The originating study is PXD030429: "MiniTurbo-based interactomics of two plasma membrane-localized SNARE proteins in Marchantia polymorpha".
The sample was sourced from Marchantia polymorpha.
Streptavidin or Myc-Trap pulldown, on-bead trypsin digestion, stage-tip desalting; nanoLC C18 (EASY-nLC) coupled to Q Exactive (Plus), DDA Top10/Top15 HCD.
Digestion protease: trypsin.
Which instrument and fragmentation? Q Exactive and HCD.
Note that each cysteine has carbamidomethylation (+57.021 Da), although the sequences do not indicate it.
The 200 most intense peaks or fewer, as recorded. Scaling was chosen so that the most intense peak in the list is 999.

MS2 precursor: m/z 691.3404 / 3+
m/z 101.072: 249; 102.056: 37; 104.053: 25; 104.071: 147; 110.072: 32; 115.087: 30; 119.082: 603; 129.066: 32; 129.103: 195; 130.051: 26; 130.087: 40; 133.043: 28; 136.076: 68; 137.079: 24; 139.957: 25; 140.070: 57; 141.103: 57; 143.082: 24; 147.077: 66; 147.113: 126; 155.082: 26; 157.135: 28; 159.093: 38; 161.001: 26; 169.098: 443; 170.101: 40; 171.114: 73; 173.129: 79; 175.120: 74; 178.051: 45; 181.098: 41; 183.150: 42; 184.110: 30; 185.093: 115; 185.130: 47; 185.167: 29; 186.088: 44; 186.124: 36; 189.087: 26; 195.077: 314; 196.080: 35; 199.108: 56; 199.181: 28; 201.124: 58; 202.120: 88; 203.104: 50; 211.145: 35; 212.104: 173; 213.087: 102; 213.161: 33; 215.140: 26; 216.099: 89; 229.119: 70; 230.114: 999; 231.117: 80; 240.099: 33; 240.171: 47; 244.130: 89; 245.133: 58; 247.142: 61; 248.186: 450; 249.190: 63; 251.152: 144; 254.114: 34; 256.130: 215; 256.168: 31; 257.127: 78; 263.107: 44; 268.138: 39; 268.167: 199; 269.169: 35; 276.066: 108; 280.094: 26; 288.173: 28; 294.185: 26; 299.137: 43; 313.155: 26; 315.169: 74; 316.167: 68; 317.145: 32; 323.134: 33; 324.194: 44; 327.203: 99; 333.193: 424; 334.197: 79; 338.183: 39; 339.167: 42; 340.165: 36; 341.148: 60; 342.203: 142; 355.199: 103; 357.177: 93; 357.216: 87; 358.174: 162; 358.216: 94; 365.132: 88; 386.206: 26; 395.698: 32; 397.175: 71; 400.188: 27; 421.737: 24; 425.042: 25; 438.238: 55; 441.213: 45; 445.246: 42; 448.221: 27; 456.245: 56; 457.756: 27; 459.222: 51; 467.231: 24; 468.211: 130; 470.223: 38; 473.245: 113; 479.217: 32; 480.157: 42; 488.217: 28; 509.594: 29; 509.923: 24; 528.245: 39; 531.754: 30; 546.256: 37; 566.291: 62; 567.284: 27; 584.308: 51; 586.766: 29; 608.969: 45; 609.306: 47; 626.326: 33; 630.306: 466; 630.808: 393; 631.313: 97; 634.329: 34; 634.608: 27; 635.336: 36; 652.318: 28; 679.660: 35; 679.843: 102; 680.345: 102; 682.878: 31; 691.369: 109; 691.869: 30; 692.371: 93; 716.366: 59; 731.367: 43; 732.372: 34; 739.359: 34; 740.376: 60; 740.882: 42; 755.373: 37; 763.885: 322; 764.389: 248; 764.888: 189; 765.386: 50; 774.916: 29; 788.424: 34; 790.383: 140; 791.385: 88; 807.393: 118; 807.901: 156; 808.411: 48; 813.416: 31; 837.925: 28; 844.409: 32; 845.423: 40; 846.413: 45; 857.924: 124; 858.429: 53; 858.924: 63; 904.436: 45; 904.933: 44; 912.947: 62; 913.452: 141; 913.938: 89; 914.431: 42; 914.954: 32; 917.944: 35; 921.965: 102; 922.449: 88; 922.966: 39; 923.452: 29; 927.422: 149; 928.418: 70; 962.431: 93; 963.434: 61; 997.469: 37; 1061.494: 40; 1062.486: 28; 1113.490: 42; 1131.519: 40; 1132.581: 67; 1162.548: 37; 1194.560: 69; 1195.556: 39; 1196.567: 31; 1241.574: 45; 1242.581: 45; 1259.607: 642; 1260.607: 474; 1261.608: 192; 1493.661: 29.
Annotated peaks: immonium Q (101.072), y1-H2O (129.103), y1-NH3 (130.087), internal PA-CO (141.103), y1 (147.113), immonium W (159.093), internal PA (169.098), internal PA 13C (170.101), internal AV (171.114), internal TV-CO (173.129), internal PT-H2O (181.098), internal SP (185.093), internal TS (189.087), internal PT (199.108), internal TV (201.124), a2 (202.120), b2-H2O (212.104), b2-NH3 (213.087), y3-NH3²⁺ (216.099), b2 (230.114), b2 13C (231.117), internal SPA (256.130), internal QQ (257.127), internal PAV (268.167), internal PAV 13C (269.169), internal QTS-H2O (299.137), y2-NH3 (316.167), internal QTS (317.145), y2 (333.193), y2 13C (334.197), b3-H2O (340.165), b3-NH3 (341.148), internal SPAV (355.199), internal TSPA (357.177), b3 (358.174), y6²⁺ (395.698), b4-H2O (441.213), y3 (448.221), b4 (459.222), internal PTVGD (470.223), b5-H2O (528.245), b5 (546.256), y11²⁺ (630.306), y11²⁺ 13C (630.808), y11²⁺ 13C2 (631.313), y12²⁺ (679.843), y12²⁺ 13C (680.345), y14-NH3²⁺ (755.373), y14²⁺ (763.885), y14²⁺ 13C (764.389), y14²⁺ 13C2 (764.888), y14²⁺ 13C3 (765.386), y6 (790.383), y6 13C (791.385), y15²⁺ (807.393), y15²⁺ 13C (807.901), b8 (813.416), y16²⁺ (857.924), y16²⁺ 13C (858.429), y16²⁺ 13C2 (858.924), y17-H2O²⁺ (912.947), y17-NH3²⁺ (913.452), y17²⁺ (921.965), y8 (962.431), y8 13C (963.434), y9 (1061.494), y10 (1162.548), y11-NH3 (1242.581), y11 (1259.607), y11 13C (1260.607), y11 13C2 (1261.608)
Ranked matches:
1) TQQTSPAVPTVGDARDDWK: 99%
Monoisotopic mass: 2070.9970 Da; Matched intensity: 57%; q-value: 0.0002; Source protein: NADH dehydrogenase [ubiquinone] iron-sulfur protein 1, mitochondrial (AXG93_2423s1290, A0A176VNQ2); Residues: 684-702; Measured neutral mass: 2070.999 Da